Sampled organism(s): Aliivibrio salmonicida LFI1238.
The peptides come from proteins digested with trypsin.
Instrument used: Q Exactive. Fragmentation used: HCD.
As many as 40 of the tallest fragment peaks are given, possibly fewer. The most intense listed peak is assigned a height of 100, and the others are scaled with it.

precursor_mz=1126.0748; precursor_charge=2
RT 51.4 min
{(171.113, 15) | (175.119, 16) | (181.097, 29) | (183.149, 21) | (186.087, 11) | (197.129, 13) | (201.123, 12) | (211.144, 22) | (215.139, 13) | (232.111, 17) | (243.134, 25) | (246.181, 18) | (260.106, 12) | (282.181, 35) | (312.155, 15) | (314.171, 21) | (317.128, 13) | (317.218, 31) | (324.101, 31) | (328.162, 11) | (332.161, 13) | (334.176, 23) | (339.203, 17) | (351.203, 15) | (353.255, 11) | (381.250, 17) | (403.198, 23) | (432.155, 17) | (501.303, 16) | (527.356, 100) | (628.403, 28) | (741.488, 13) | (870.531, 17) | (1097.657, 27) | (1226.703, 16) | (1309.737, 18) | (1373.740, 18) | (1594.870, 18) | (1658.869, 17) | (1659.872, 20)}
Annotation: 246.181 [y2 +VK] | 317.218 [y3 +A] | 527.356 [y5 +PI] | 628.403 [y6 +T] | 741.488 [y7 +L] | 870.531 [y8 +E] | 1097.657 [y11 +GGI] | 1226.703 [y12 +E] | 1373.740 [y13 +M(ox)] | 1658.869 [y16 +GDI] | 171.113 [b2 +GI] | 334.176 [b3 +Y] | 1309.737 [y13-CH4SO] | 1594.870 [y16-CH4SO] | 282.181 [internal-PIA] | 317.128 [internal-C(cam)VG] | 381.250 [internal-PIAV] | 432.155 [internal-C(cam)VGD] | 1659.872 [y16 M+1]
Candidate: GIYC(cam)VGDIM(ox)EGGIELTPIAVK
Assignment confidence: 99%
Not ruled out: n/a
Modified residues: carbamidomethylation on C4 and oxidation on M9 | Elemental formula: C99H163N23O32S2 | Monoisotopic mass: 2250.1276 Da | Error: +3.3 ppm | Explained intensity: 56% | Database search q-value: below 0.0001 | Source protein: Glutathione reductase (gor, B6EP79) | Position in protein: 297-317 | Precursor neutral mass: 2250.135 Da | Stretches of unproven order: G1-I2, C4-V5, G6-I8, G11-I13, P17-I18, V20-K21